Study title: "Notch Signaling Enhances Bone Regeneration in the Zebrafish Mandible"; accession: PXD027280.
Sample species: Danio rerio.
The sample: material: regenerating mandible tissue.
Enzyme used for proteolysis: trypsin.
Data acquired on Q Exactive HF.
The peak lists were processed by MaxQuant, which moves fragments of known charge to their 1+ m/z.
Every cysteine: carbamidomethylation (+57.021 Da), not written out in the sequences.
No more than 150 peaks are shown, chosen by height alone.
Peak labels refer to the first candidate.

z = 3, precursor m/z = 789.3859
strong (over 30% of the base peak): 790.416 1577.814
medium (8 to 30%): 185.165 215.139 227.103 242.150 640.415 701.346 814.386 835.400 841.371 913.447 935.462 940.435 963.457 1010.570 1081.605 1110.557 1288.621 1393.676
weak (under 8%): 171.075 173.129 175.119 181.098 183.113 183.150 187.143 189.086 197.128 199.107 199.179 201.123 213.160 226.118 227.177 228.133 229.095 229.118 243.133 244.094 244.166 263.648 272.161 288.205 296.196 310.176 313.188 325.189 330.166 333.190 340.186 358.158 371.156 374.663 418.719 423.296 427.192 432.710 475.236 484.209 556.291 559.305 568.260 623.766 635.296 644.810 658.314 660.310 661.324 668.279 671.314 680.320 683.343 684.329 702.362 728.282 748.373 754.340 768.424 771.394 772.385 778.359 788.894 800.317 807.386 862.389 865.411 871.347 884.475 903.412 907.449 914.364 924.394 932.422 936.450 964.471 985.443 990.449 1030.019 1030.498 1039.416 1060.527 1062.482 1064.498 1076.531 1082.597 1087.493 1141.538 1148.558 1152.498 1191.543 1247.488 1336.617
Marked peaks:
| m/z | ion |
|---|---|
| 175.119 | y1 |
| 187.143 | a2 |
| 197.128 | b2-H2O |
| 215.139 | b2 |
| 288.205 | y2 |
| 296.196 | b3-H2O |
| 661.324 | y12(2+) |
| 748.373 | y6 |
| 835.400 | y7 |
| 932.422 | b8 |
| 963.457 | y8 |
| 1076.531 | y9 |
Proposed peptide: LTVQNCESLSSALQSSNCVLR (confidence 0.90)
Mass error: -0.3 ppm
Matched intensity: 10%
Backbone bonds with an ion: 9 of 20
Residues whose order the peaks leave open: L1-T2, V3-S8, S10-A12, S16-V19